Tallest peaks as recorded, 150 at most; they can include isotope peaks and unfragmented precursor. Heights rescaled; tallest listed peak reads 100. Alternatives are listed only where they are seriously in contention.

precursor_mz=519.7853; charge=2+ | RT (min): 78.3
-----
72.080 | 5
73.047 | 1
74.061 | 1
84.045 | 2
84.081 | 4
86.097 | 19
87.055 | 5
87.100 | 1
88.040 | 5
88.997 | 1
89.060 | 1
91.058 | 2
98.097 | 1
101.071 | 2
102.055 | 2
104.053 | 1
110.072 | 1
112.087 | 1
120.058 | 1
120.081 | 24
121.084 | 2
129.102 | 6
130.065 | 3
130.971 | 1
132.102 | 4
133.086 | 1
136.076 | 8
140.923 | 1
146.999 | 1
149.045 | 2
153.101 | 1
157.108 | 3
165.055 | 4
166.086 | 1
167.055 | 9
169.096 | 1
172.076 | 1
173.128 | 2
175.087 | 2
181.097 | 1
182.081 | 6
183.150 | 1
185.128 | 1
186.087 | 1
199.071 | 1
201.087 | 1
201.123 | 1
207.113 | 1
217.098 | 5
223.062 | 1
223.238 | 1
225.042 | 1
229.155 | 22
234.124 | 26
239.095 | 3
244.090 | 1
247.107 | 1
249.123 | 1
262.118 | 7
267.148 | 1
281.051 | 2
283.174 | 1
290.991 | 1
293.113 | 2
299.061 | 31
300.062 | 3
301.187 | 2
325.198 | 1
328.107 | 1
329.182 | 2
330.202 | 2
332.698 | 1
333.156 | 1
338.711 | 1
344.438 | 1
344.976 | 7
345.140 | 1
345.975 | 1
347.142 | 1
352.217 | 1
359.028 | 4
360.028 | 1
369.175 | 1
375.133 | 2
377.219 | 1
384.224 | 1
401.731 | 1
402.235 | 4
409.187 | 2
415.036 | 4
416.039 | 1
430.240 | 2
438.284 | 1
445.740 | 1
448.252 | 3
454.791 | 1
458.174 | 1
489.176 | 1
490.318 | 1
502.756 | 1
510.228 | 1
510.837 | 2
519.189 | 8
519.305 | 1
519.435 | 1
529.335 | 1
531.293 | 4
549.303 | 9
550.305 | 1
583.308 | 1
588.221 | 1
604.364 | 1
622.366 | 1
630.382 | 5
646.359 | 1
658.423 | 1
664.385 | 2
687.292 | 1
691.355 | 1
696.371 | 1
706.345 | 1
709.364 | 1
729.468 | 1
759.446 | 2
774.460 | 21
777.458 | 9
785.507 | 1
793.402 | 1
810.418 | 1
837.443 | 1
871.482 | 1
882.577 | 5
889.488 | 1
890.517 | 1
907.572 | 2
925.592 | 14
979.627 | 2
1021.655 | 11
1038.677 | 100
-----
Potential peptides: {"NFFTKATPL": "very strong"}
Modified residues: none
Molecular formula: C50H75N11O13
Calculated monoisotopic mass: 1037.5546 Da
Intensity explained: 29%
Protein match: Proliferating cell nuclear antigen (PCNA, P12004)
Location: 213-221
Species: Homo sapiens
Order not shown by the fragments: N1-F2, K5-A6
Peak identities: a2 = 234.12; imm. F = 120.08; y2 = 229.16; imm. L/I = 86.10; y7 = 777.46; b2 = 262.12; y6 = 630.38; a1 = 87.06; internal TKAT = 402.24; imm. K-NH3 = 84.08; y1 = 132.10; internal FTKA = 448.25; b3 = 409.19; internal TKA = 301.19; y7-H2O = 759.45; y3 = 330.20; imm. F isotope = 121.08; b6-H2O = 691.36; b7 = 810.42; y5 = 529.34; b6 = 709.36; internal TKA-H2O = 283.17; imm. T = 74.06; internal FTK = 377.22; imm. L/I isotope = 87.10

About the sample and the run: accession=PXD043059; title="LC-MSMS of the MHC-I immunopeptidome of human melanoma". Taxonomy: Homo sapiens. The peptides were not produced by a protease digestion step. Which instrument? orbitrap.